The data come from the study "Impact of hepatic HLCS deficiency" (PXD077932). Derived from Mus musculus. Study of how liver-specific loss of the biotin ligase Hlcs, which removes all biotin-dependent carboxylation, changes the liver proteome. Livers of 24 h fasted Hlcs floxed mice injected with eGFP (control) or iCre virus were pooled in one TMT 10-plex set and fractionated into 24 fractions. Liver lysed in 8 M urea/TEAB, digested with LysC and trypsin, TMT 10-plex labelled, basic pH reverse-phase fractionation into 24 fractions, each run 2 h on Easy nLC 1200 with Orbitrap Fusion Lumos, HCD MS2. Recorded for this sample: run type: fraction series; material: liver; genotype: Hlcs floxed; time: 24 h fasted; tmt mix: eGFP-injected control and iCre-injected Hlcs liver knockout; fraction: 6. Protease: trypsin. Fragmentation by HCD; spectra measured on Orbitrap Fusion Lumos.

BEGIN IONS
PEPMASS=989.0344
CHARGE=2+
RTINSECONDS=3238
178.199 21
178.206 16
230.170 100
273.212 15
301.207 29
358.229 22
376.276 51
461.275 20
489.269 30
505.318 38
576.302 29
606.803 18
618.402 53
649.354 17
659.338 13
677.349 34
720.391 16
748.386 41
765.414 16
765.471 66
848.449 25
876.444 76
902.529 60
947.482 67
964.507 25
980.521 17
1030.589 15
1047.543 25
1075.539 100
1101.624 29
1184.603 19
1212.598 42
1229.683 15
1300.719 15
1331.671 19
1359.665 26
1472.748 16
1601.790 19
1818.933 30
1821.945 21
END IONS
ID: (tmt)-AGMSTAQAQHFLEK(tmt)
Confidence: 99%
Could also be: none
Modified residues: a TMT 6/10/11-plex tag on the N-terminus and a TMT 6/10/11-plex tag on K14
Formula: C81[13C]8H143N21[15N]2O25S
Monoisotopic mass: 1976.0555 Da
Precursor error: -0.6 ppm
Intensity explained: 90%
Backbone bonds with an ion: 13 of 13
Protein match: Glutathione S-transferase kappa 1 (Gstk1, Q9DCM2)
Residues: 145-158
Measured neutral mass: 1976.054 Da
Residues whose order the peaks leave open: none
Peak annotations: 230.170 -> intact tag; 273.212 -> a1; 301.207 -> b1; 358.229 -> b2; 376.276 -> y1; 461.275 -> a3; 489.269 -> b3; 505.318 -> y2; 576.302 -> b4; 606.803 -> b10^2+; 618.402 -> y3; 649.354 -> a5; 659.338 -> b5-H2O; 677.349 -> b5; 720.391 -> a6; 748.386 -> b6; 765.471 -> y4; 848.449 -> a7; 876.444 -> b7; 902.529 -> y5; 947.482 -> b8; 980.521 -> prec-NH3^2+; 1030.589 -> y6; 1047.543 -> a9; 1075.539 -> b9; 1101.624 -> y7; 1184.603 -> a10; 1212.598 -> b10; 1229.683 -> y8; 1300.719 -> y9; 1331.671 -> a11; 1359.665 -> b11; 1472.748 -> b12; 1601.790 -> b13